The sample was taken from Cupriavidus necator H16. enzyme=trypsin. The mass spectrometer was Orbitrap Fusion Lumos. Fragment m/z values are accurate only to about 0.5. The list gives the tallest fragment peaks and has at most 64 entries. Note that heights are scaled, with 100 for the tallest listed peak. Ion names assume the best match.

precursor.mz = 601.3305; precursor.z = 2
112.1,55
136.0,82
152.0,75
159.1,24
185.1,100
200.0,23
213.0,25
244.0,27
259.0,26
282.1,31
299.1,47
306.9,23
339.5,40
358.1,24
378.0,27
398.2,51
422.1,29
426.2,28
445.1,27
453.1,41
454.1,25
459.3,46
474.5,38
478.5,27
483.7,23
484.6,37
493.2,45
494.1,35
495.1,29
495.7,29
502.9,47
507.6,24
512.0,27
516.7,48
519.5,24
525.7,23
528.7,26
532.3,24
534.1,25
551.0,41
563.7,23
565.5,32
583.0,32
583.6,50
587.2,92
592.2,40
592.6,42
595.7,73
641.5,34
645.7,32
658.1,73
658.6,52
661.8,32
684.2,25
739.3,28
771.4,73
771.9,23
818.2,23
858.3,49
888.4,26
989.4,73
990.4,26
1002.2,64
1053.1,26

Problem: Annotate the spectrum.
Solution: 445.1: y(4), 587.2: y(6) +AA, 658.1: y(7) +A, 771.4: y(8) +I, 858.3: y(9) +S, 1002.2: y(11) +SG, 200.0: b(3) +AGA, 299.1: y(3)-H2O, 739.3: b(10)-H2O, 259.0: a(4), 592.2: parent-H2O^2

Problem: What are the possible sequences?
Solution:
1) AGASGSIAAAQVAK: near certain

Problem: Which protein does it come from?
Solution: Probable extra-cytoplasmic solute receptor (H16_B1448, Q0K188), residues 77 to 90 (other genes whose proteins hold it: 1).

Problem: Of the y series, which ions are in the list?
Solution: y4, y6, y7, y8, y9 and y11.